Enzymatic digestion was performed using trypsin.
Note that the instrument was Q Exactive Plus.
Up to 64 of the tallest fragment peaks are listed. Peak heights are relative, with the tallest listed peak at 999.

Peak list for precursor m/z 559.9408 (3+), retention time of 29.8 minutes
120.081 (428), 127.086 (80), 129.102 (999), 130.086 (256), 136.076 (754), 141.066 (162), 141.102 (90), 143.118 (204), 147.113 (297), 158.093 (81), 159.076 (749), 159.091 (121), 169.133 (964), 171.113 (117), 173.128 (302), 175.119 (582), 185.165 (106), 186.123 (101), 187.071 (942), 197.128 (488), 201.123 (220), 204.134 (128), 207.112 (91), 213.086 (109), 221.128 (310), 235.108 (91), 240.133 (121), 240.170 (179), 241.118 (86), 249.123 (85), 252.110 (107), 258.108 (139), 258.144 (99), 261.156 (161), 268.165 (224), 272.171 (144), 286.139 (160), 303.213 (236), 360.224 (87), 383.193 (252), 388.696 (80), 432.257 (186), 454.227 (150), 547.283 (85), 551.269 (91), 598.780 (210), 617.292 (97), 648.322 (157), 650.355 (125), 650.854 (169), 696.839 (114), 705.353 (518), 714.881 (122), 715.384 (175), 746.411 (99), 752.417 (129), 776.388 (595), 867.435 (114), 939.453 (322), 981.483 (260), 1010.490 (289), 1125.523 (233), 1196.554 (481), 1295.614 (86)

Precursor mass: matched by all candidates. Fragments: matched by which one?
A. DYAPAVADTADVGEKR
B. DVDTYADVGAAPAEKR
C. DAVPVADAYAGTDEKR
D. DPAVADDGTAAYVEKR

C.

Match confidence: firm
What each peak is: 169.133 int. VP-CO | 187.071 b2 | 136.076 Y immonium | 159.076 a2 | 776.388 y7 | 175.119 y1 | 705.353 y6 | 197.128 int. VP | 1196.554 y11 | 939.453 y8 | 1010.490 y9 | 383.193 b4 | 303.213 y2 | 1125.523 y10 | 268.165 int. AVP | 598.780 y11++ | 143.118 int. AV-CO | 432.257 y3 | 286.139 b3 | 454.227 int. PVADA | 258.108 int. ADA | 171.113 int. AV | 696.839 y13++ | 258.144 a3 | 617.292 int. PVADAY | 207.112 int. AY-CO | 235.108 int. AY | 1295.614 y12 | 547.283 y4 | 158.093 y1-NH3 | 388.696 y7++